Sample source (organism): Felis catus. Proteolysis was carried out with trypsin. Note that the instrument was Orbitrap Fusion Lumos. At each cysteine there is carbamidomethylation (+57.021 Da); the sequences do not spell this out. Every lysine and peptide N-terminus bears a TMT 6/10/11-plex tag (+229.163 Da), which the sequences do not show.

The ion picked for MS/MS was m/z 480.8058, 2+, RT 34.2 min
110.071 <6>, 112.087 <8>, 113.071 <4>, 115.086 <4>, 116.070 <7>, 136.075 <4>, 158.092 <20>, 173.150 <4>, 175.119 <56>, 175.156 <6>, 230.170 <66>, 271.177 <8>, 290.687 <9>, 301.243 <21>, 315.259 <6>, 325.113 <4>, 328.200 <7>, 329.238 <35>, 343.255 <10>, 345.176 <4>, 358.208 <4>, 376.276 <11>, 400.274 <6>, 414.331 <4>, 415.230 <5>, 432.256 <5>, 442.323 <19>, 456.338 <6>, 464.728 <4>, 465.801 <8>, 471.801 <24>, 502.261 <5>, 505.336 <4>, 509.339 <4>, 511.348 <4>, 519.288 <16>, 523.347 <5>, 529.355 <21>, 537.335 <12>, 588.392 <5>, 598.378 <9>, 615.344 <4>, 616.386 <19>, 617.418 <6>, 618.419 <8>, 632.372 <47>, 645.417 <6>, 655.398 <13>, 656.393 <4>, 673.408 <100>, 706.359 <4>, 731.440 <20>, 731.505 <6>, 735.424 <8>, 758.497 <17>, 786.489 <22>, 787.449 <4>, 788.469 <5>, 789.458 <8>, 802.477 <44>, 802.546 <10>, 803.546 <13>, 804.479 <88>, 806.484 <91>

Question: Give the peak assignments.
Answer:
* 175.119 = y1
* 432.256 = y4
* 519.288 = y5
* 632.372 = y6
* 329.238 = b1
* 442.323 = b2
* 529.355 = b3
* 616.386 = b4
* 673.408 = b5
* 786.489 = b6
* 158.092 = y1-NH3
* 271.177 = y2-NH3
* 328.200 = y3-NH3
* 415.230 = y4-NH3
* 502.261 = y5-NH3
* 615.344 = y6-NH3
* 511.348 = b3-H2O
* 598.378 = b4-H2O
* 655.398 = b5-H2O
* 301.243 = a1
* 414.331 = a2
* 588.392 = a4
* 645.417 = a5
* 758.497 = a6
* 471.801 = p-H2O^2
* 345.176 = int(LSSG)
* 112.087 = R-NH3 immonium
* 230.170 = tag ion

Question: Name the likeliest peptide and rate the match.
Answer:
1) VLSSGLR (secure, 98%)

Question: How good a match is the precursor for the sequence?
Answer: Compared with the calculated m/z (480.8056), the error amounts to +0.4 ppm.

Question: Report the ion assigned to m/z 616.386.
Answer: The peak at m/z 616.386 is assigned to b4, which represents the first 4 residues (VLSS), charge 1+.

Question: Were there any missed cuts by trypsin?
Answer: Count: 0.

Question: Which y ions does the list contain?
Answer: y1, y4, y5 and y6.